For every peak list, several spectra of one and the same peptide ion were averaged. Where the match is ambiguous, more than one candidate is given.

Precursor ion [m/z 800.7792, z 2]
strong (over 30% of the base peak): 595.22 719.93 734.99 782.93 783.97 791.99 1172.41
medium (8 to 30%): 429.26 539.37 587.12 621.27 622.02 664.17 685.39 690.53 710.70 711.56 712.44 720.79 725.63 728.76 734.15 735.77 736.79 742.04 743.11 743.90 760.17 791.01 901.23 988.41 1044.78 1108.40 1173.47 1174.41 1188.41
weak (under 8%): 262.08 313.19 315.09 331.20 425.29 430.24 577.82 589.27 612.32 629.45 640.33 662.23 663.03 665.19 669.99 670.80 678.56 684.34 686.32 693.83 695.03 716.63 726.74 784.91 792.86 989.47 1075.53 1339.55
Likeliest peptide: NM[Oxidation]S[Phospho]PSSM[Oxidation]NTNM[Oxidation]MK
Conf.: 0.75
Alternatives: NM[Oxidation]S[Phospho]PSSM[Oxidation]NTNMM[Oxidation]K [0.25]
Ions assigned for the leading candidate:
- 425.29: y3
- 539.37: y4
- 640.33: y5
- 901.23: y7
- 988.41: y8
- 1075.53: y9
- 1172.41: y10
- 587.12: y10^2
- 1339.55: y11
- 262.08: b2
- 429.26: b3
- 621.27: y11-H3PO4^2
- 695.03: y12-H3PO4^2
- 734.99: y12-H2O^2
- 331.20: b3-H3PO4
- 595.22: b5-H2O
- 791.99: precursor-H2O^2
- 989.47: y8 iso1
- 1173.47: y10 iso1

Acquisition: Species: Plasmodium falciparum. The fragmentation method was CID. Expect fragment mass errors of up to 0.5 m/z.